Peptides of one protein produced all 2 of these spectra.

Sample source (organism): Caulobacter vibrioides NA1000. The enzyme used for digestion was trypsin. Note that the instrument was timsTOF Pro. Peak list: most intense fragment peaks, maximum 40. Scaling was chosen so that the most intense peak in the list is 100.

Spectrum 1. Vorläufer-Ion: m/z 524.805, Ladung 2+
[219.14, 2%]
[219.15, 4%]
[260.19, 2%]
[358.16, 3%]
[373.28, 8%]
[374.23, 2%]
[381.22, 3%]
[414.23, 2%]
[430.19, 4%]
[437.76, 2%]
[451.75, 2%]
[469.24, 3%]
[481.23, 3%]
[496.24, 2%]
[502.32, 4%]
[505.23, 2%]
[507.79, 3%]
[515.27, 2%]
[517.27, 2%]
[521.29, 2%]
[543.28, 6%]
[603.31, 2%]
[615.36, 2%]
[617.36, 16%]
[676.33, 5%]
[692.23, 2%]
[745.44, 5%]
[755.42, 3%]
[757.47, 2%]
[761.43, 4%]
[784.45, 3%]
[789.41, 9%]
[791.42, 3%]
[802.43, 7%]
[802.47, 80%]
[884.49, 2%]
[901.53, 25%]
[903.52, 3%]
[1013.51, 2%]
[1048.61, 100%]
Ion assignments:
ion	m/z
y3 +LLK	373.28
y4 +E	502.32
y5 +D	617.36
y6 +K	745.44
y7 +G	802.47
y8 +V	901.53
b6	676.33
b7 +L	789.41
b8++ +L	451.75
b8-H2O	884.49
a2	219.15
prec	1048.61
GKDE internal	430.19
Potential peptides: {"FVGKDELLK": 0.99}

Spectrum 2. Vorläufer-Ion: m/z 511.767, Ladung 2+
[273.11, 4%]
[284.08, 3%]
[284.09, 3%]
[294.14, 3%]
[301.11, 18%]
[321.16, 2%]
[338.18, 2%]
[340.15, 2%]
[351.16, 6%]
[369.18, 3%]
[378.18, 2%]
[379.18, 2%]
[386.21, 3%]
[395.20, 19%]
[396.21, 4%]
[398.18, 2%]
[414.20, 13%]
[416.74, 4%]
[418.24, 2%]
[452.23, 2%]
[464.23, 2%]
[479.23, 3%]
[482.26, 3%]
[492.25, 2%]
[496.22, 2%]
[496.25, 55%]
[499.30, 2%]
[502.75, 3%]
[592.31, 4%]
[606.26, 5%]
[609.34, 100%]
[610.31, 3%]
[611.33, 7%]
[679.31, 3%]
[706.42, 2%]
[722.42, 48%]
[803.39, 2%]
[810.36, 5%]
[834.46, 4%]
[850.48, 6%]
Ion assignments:
ion	m/z
y2 +YR	338.18
y3 +G	395.20
y4 +T	496.25
y5 +I	609.34
y6 +I	722.42
y7 +Q	850.48
b3 +GDQ	301.11
b4 +I	414.20
y2-NH3	321.16
y3-NH3	378.18
y5-NH3	592.31
y7-H2O++	416.74
b3-NH3	284.09
b6-H2O	610.31
a4	386.21
Potential peptides: {"GDQIITGYR": 0.99}

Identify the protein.
Pyruvate dehydrogenase E1 component subunit alpha (pdhA, A0A0H3C8U6).

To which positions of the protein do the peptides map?
FVGKDELLK (22-30), GDQIITGYR (78-86).

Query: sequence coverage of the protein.
Together they cover 18 out of 343 residues (5%).